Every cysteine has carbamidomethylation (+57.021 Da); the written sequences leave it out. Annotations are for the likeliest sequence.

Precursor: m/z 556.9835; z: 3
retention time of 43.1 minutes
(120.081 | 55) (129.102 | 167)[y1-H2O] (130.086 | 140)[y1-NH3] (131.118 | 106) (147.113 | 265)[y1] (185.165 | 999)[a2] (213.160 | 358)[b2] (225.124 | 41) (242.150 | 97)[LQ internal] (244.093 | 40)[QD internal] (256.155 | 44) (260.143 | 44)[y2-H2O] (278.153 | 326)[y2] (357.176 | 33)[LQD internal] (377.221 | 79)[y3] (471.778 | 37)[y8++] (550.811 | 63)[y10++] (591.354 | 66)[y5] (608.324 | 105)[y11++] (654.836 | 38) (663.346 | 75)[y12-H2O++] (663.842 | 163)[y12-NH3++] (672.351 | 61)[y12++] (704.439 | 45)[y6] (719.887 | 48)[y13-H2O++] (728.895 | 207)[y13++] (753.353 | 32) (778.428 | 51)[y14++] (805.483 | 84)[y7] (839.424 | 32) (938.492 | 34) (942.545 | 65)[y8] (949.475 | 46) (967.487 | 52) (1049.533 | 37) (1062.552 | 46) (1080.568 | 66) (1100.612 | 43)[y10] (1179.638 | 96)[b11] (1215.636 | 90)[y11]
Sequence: IVLQDGTHTITLVMK [0.99]
Chemical formula: C74H129N19O22S
Calculated monoisotopic mass: 1667.9280 Da
Observed mass: 1667.929 Da

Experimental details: organism=Myxococcus xanthus DK 1622. The study asks how PilY1 and four minor pilins contribute to type IVa pilus extension in Myxococcus xanthus. Label-free proteomics was used on whole-cell extracts of cells grown on CTT agar and on pull-downs of tagged PilY1.3 or PilW3 against tagged GFP controls, to find interaction partners within the pilus machine. Sample conditions: strain: DK1622 derivative. The proteins underwent trypsin digestion. What were the spectra measured on? Q Exactive.